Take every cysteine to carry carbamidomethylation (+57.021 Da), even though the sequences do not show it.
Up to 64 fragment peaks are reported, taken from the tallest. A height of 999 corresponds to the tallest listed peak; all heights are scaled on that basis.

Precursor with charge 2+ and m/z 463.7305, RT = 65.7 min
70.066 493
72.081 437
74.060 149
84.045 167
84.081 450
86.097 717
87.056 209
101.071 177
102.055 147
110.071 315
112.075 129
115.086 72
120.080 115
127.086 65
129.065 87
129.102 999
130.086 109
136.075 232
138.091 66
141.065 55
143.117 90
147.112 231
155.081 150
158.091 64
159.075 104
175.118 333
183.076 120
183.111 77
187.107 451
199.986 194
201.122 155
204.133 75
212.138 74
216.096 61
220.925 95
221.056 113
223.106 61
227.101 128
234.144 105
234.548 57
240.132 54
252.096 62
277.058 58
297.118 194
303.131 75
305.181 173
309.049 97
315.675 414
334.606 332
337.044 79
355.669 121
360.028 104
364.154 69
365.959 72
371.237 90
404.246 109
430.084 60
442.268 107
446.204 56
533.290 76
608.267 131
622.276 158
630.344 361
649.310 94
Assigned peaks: 147.112 (y1); 234.144 (y2); 305.181 (y3); 404.246 (y4); 533.290 (y5); 630.344 (y6); 315.675 (y6++); 183.076 (b2); 297.118 (b3); 622.276 (b6); 129.102 (y1-H2O); 130.086 (y1-NH3); 84.045 (a1); 155.081 (a2); 70.066 (imm(P)); 72.081 (imm(V)); 84.081 (imm(K-NH3)); 87.056 (imm(N)); 101.071 (imm(Q)); 102.055 (imm(E))
Shortlist:
1. [Gln->pyro-Glu]-QANPEVASK (prob. 99%)
PTMs: cyclisation to pyroglutamate on the N-terminus | Calculated monoisotopic mass: 925.4505 Da | Error: -4.4 ppm | Explained intensity: 48% | Residues the ladder does not order: Q1-A2

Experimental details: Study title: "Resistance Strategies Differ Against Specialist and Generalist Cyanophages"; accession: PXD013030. Conditions of this sample: organism: Synechococcus; treatment: cyanophage infection. Protease used: trypsin. Which instrument and fragmentation? Q Exactive and HCD.